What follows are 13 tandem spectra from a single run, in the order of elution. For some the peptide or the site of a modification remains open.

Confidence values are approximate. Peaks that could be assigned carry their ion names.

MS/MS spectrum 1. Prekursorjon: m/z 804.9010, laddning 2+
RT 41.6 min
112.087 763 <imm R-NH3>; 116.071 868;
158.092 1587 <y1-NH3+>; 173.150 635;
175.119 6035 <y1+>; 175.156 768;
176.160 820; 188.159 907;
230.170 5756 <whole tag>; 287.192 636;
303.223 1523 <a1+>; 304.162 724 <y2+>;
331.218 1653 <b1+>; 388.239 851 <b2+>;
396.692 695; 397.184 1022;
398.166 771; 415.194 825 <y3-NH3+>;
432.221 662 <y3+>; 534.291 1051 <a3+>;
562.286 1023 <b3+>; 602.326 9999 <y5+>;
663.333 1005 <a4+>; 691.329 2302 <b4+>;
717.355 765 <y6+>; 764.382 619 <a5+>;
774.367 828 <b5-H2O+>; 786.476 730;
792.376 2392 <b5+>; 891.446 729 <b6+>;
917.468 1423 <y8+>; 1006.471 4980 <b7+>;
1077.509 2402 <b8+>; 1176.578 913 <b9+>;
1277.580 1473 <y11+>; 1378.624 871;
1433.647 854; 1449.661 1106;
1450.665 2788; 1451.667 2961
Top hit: [+229.1629]-TGC[+71.0371]ETVDAVQER via the M+1 peak
Confidence in the match: strong
Taxon: Homo sapiens; Precursor neutral mass: 1607.787 Da (M+1 peak)

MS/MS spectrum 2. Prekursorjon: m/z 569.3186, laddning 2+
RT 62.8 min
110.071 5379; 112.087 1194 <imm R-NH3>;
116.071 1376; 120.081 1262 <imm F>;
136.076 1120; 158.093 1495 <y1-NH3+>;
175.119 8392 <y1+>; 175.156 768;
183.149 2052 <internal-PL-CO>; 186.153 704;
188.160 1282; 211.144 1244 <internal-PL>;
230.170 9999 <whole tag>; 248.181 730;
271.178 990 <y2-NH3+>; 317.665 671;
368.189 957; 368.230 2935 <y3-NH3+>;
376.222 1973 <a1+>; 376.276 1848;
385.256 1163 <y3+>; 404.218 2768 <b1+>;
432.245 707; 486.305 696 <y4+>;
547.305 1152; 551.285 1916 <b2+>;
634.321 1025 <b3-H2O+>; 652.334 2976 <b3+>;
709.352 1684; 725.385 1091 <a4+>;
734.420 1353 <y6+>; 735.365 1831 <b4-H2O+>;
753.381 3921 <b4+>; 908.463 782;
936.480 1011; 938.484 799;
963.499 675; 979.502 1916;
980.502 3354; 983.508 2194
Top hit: [+229.1629]-C[+71.0371]FTTPLR
Confidence in the match: moderate
Precursor neutral mass: 1136.623 Da

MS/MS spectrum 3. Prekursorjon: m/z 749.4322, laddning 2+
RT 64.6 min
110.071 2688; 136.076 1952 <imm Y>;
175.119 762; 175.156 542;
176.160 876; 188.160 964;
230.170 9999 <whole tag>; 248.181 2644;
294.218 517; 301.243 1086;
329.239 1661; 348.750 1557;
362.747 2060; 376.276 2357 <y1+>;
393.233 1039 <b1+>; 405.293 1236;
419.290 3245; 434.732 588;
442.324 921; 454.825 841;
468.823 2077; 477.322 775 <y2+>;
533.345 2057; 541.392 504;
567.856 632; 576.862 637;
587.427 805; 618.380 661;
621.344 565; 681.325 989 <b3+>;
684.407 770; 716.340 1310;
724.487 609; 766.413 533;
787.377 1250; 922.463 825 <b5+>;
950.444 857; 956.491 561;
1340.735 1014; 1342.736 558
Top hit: [+229.1629]-YC[+71.0371]NIQVTK[+229.1629]
Confidence in the match: moderate
Precursor neutral mass: 1496.850 Da

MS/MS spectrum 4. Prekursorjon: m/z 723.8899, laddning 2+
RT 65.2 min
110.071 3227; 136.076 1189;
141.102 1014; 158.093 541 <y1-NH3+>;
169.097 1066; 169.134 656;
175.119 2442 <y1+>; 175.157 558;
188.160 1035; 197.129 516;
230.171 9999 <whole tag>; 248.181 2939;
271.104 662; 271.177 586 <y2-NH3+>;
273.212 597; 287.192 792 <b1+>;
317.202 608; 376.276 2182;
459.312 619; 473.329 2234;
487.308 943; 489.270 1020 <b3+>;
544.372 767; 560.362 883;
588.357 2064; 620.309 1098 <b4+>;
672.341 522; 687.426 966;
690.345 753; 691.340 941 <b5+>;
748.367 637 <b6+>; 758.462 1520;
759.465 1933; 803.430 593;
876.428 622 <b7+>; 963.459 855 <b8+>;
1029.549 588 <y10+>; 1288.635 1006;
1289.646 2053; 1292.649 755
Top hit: (tmt)-GMAMAGQSPVLR
Confidence in the match: very strong
PTMs: a TMT 6/10/11-plex tag on the N-terminus; Formula: C58[13C]4H108N17[15N]O17S2; Calculated mass: 1445.7686 Da; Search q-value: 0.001; Taxon: Homo sapiens; Precursor neutral mass: 1445.765 Da; Peptide ends: one end was not made by the enzyme; Residues whose order the peaks leave open: P9-L11

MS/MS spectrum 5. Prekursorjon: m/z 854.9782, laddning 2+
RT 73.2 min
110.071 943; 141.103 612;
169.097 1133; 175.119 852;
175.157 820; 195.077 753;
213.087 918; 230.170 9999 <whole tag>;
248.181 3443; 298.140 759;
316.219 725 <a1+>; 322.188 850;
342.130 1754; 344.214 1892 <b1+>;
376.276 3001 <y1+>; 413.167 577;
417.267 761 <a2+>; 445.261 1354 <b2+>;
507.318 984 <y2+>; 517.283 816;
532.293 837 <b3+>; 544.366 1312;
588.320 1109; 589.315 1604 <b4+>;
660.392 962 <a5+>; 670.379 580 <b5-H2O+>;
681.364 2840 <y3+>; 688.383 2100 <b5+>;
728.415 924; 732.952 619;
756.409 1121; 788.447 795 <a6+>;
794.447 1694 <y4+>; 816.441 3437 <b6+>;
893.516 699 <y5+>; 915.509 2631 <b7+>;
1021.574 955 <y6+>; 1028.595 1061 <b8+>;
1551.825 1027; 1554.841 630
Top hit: [+229.1629]-NTSGVQVIC[+71.0371]MK[+229.1629]
Confidence in the match: strong
Taxon: Homo sapiens; Precursor neutral mass: 1707.942 Da

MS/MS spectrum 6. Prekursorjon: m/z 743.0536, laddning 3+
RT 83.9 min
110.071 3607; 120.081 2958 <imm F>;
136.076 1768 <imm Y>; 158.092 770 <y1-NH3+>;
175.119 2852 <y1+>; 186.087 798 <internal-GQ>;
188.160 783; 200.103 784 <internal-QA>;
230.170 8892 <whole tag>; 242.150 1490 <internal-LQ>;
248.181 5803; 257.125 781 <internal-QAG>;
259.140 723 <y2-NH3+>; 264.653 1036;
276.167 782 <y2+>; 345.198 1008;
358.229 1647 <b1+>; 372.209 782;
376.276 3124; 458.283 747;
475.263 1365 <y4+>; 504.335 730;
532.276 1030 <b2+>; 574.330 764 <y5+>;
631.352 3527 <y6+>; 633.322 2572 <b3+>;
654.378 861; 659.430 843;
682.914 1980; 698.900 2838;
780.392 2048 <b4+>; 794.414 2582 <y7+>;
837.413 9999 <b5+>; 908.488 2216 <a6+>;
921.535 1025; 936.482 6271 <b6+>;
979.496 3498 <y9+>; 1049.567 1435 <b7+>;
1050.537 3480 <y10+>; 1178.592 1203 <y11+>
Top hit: [+229.1629]-QC[+71.0371]TFGVLQAGQYGVAQTR
Confidence in the match: strong
Taxon: Homo sapiens; Precursor neutral mass: 2226.139 Da

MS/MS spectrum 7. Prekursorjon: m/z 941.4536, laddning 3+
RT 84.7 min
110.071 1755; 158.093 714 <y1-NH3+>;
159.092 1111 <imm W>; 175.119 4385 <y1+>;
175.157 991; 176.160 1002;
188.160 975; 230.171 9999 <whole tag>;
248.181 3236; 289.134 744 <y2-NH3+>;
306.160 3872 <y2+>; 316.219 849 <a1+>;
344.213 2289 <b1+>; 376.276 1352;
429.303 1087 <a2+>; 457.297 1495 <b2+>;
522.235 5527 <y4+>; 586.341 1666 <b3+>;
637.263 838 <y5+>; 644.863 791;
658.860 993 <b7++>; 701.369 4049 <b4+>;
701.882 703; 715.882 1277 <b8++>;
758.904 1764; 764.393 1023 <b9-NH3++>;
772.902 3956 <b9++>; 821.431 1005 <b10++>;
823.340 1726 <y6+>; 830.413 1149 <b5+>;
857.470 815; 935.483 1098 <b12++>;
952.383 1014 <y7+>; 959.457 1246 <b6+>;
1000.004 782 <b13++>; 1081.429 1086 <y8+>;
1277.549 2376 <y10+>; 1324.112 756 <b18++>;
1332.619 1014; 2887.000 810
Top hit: (tmt)-NLEDEEK(tmt)NNPVEEWDSEMR via the M+1 peak
Confidence in the match: very strong
PTMs: a TMT 6/10/11-plex tag on the N-terminus and a TMT 6/10/11-plex tag on K7; Formula: C113[13C]8H187N29[15N]2O44S; Calculated mass: 2820.3278 Da; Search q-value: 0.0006; Taxon: Homo sapiens; Precursor neutral mass: 2821.339 Da (M+1 peak); Residues whose order the peaks leave open: S16-E17

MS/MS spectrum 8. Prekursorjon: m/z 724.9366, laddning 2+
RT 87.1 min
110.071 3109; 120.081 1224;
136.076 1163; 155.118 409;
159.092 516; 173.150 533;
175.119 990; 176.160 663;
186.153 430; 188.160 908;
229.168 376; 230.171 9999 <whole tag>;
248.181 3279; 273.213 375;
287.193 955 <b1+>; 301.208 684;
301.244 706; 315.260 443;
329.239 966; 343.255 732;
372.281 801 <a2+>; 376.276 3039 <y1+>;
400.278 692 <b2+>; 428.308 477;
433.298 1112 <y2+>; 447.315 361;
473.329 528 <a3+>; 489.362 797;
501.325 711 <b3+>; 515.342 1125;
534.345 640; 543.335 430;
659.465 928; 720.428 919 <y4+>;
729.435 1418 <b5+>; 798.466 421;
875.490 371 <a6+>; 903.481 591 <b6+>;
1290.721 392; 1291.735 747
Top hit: [+229.1629]-GLTLN[+0.9840]C[+71.0371]LGK[+229.1629]
Confidence in the match: moderate
Precursor neutral mass: 1447.859 Da

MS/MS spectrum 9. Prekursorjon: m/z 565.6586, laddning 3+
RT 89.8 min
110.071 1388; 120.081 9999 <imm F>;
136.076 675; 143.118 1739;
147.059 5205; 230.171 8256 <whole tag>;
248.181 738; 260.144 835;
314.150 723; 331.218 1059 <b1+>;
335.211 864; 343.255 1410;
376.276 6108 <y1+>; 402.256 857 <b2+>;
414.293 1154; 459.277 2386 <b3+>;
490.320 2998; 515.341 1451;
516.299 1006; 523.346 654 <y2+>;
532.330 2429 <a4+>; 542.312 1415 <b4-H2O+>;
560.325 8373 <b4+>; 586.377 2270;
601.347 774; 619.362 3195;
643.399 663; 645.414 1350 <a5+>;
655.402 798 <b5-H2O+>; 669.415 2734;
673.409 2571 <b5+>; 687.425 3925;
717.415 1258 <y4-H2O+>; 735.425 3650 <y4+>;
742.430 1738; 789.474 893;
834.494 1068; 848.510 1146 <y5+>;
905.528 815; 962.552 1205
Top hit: [+229.1629]-TAGTIC[+71.0371]LET[-18.0106]FK[+229.1629]
Confidence in the match: very weak
Close rivals: [+229.1629]-TAGTIC[+71.0371]LE[-18.0106]TFK[+229.1629] - very weak
Precursor neutral mass: 1693.954 Da

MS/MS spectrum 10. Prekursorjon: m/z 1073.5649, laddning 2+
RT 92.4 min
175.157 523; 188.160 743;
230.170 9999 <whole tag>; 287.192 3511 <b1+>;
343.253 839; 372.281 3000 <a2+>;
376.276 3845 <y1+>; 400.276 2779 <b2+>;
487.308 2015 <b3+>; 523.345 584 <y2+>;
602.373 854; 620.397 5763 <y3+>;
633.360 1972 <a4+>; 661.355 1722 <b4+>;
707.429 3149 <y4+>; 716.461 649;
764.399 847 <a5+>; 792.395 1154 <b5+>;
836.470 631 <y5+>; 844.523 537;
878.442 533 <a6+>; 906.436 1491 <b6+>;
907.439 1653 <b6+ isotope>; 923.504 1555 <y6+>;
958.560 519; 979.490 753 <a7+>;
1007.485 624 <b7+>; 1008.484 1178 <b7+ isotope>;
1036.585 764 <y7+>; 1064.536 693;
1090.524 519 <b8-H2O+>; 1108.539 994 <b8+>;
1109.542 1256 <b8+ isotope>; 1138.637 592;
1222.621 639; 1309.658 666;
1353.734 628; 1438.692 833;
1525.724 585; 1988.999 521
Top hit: [+229.1629]-GISC[+71.0371]MNTTLSESPFK[+229.1629] via the M+2 peak
Confidence in the match: strong
Taxon: Homo sapiens; Precursor neutral mass: 2145.115 Da (M+2 peak)

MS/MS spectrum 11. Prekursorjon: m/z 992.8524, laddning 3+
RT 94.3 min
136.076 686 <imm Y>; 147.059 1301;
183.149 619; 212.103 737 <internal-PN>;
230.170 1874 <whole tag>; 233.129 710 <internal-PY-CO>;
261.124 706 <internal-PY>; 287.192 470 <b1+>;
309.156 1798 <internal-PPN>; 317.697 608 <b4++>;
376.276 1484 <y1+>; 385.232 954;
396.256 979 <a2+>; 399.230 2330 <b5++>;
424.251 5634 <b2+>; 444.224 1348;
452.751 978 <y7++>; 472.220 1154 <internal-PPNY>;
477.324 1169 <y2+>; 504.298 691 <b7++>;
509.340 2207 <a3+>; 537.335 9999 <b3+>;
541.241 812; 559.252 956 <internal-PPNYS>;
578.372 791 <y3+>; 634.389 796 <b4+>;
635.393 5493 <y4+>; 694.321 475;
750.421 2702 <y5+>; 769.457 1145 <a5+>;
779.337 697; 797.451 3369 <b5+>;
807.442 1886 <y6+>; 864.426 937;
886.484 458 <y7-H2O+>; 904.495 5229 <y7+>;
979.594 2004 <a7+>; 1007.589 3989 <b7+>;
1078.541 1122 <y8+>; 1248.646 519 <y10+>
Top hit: [+229.1629]-GHIPYPLPPNYSYGLC[+71.0371]PGN[+0.9840]GTTK[+229.1629]
Confidence in the match: strong
Taxon: Homo sapiens; Precursor neutral mass: 2975.535 Da

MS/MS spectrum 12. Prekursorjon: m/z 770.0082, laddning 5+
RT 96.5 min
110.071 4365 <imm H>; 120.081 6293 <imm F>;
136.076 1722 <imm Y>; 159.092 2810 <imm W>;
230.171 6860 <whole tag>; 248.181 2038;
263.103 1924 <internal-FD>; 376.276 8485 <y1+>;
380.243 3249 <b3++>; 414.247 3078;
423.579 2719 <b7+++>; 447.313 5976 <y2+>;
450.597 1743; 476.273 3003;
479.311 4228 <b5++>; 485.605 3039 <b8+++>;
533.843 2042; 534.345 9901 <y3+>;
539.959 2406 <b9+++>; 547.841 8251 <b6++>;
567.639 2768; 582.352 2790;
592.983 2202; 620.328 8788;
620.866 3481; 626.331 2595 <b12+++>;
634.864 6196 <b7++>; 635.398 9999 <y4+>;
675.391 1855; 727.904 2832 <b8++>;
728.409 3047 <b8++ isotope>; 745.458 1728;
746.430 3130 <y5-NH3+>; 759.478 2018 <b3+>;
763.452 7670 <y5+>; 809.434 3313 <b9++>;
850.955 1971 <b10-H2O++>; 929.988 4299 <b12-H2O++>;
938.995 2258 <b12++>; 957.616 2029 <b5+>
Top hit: [+229.1629]-K[+229.1629]GDVVHC[+71.0371]WYTGTLQDGTVFDTNIQTSAK[+229.1629] via the M+3 peak
Confidence in the match: strong
Taxon: Homo sapiens; Precursor neutral mass: 3845.005 Da (M+3 peak)

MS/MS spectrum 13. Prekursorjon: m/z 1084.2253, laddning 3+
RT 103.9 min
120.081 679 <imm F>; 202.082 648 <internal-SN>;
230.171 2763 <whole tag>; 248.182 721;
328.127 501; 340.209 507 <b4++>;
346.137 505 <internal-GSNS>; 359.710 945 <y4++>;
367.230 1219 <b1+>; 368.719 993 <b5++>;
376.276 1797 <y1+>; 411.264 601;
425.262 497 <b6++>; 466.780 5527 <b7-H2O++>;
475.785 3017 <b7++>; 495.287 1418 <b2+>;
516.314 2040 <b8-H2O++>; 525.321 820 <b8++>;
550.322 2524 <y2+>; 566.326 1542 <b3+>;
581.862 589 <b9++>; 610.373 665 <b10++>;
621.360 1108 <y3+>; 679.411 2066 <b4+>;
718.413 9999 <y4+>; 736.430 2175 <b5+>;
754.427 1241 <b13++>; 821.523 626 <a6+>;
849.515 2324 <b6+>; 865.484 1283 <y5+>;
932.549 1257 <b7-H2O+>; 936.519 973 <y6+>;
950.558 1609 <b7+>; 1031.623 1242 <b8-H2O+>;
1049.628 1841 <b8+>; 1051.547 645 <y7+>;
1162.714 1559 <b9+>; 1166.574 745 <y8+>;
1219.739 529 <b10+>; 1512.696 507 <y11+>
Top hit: [+229.1629]-HQALGITVLGSNSMVSMQDDAFPAC[+71.0371]K[+229.1629] via the M+1 peak
Confidence in the match: strong
Taxon: Homo sapiens; Precursor neutral mass: 3249.654 Da (M+1 peak)

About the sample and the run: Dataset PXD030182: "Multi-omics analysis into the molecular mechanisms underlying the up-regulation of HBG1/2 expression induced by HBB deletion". Sample from Homo sapiens. Conditions of this sample: strain: HUDEP2; material: cells; mixed conditions: wild type and HBB knockout. Digested with trypsin. Instrument = LTQ Orbitrap; fragmentation = HCD.